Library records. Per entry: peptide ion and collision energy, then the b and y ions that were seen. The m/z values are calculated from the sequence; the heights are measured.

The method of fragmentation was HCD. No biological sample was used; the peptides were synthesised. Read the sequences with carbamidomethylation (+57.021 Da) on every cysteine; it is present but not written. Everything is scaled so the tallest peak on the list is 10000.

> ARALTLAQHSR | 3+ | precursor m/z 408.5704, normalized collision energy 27
[175.119:1302] = y(1)
[200.109:2800] = y(3)++
[206.637:69] = b(4)++
[228.146:296] = b(2)
[257.161:859] = b(5)++
[262.151:3491] = y(2)
[264.138:693] = y(4)++
[299.183:438] = b(3)
[299.656:2554] = y(5)++
[313.703:518] = b(6)++
[349.221:552] = b(7)++
[356.198:804] = y(6)++
[399.210:10000] = y(3)
[406.722:340] = y(7)++
[412.267:2263] = b(4)
[481.780:361] = b(9)++
[498.783:383] = y(9)++
[513.314:9756] = b(5)
[525.296:202] = b(10)++
[527.268:8027] = y(4)
[598.306:7319] = y(5)
[626.398:7681] = b(6)
[697.436:4324] = b(7)
[711.390:963] = y(6)
[812.437:234] = y(7)
[825.494:1901] = b(8)

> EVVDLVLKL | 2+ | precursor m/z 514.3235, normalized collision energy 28
[132.102:8086] = y(1)
[229.118:4636] = b(2)
[260.197:3857] = y(2)
[328.187:3184] = b(3)
[373.281:4668] = y(3)
[472.349:4170] = y(4)
[585.433:2805] = y(5)
[700.460:10000] = y(6)
[799.529:8647] = y(7)
[896.545:3386] = b(8)

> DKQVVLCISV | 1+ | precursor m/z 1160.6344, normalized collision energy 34
[244.129:3337] = b(2)
[372.188:6064] = b(3)
[471.256:10000] = b(4)
[478.233:851] = y(4)
[570.325:8965] = b(5)
[591.317:365] = y(5)
[683.409:5693] = b(6)
[843.439:4597] = b(7)
[956.523:3042] = b(8)
[1043.555:791] = b(9)

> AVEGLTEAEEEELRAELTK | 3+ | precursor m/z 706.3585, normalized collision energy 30
[147.113:1304] = y(1)
[171.113:7720] = b(2)
[248.160:2167] = y(2)
[300.155:1858] = b(3)
[357.177:1377] = b(4)
[361.245:1078] = y(3)
[470.261:604] = b(5)
[490.287:231] = y(4)
[544.801:178] = y(9)++
[561.324:412] = y(5)
[571.309:264] = b(6)
[609.322:872] = y(10)++
[673.844:1565] = y(11)++
[700.351:775] = b(7)
[709.362:4976] = y(12)++
[717.425:533] = y(6)
[773.883:4119] = y(13)++
[824.407:10000] = y(14)++
[830.509:612] = y(7)
[900.431:800] = b(9)
[909.460:7275] = y(16)++
[959.552:670] = y(8)
[973.981:9458] = y(17)++
[1023.516:232] = y(18)++
[1088.595:497] = y(9)
[1217.637:643] = y(10)
[1287.559:292] = b(12)
[1346.680:728] = y(11)
[1400.643:237] = b(13)
[1417.717:754] = y(12)
[1546.760:259] = y(13)